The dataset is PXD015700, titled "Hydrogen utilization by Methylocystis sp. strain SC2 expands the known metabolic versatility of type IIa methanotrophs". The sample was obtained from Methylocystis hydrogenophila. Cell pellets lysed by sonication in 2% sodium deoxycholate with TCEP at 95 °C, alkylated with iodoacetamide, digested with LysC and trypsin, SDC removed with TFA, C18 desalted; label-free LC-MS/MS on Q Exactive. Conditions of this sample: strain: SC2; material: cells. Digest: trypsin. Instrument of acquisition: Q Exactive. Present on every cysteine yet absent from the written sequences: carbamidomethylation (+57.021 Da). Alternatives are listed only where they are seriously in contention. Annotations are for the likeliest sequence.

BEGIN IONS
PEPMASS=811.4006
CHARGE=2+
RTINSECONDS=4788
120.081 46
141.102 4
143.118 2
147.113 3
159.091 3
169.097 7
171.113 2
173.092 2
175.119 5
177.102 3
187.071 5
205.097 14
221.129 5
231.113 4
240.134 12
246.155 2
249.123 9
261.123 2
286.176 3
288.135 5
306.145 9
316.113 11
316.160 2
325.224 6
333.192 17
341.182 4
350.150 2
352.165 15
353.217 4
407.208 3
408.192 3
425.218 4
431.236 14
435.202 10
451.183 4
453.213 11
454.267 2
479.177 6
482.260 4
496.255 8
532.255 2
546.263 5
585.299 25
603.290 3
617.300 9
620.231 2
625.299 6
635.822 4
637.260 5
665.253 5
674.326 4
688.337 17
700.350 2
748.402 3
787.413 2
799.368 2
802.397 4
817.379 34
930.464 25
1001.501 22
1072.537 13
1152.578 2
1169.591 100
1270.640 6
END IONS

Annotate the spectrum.
y1 = 175.119 | y2 = 246.155 | y4 = 431.236 | y5 = 546.263 | y6 = 617.300 | y7 = 688.337 | y8 = 817.379 | y9 = 930.464 | y10 = 1001.501 | y11 = 1072.537 | y12 = 1169.591 | y12++ = 585.299 | y13 = 1270.640 | y13++ = 635.822 | b2 = 205.097 | b3 = 352.165 | b4 = 453.213 | y8-H2O = 799.368 | y14-H2O++ = 700.350 | b4-H2O = 435.202 | b5-H2O = 532.255 | b6-H2O = 603.290 | b7-H2O = 674.326 | b8-H2O = 787.413 | a2 = 177.102 | a4 = 425.218 | parent-H2O++ = 802.397 | internal PA-CO = 141.102 | internal PA = 169.097 | internal AD = 187.071 | internal FT-CO = 221.129 | internal FT-H2O = 231.113 | internal PAA = 240.134 | internal FT = 249.123 | internal GFT-H2O = 288.135 | internal GFT = 306.145 | internal TPAA = 341.182 | internal PAAI = 353.217 | internal PAAIE = 482.260 | F immonium = 120.081

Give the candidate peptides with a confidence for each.
FGFTPAAIEAADNAAR
Assignment confidence: 0.99
Could also be: none found

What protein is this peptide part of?
Methylenetetrahydrofolate dehydrogenase (F7D13_11775, A0ABX6EJM2, Methylocystis rosea), residues 166 to 181; it is shared, with other genes numbering 1.

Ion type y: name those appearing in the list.
y1, y2, y4, y5, y6, y7, y8, y9, y10, y11, y12 and y13.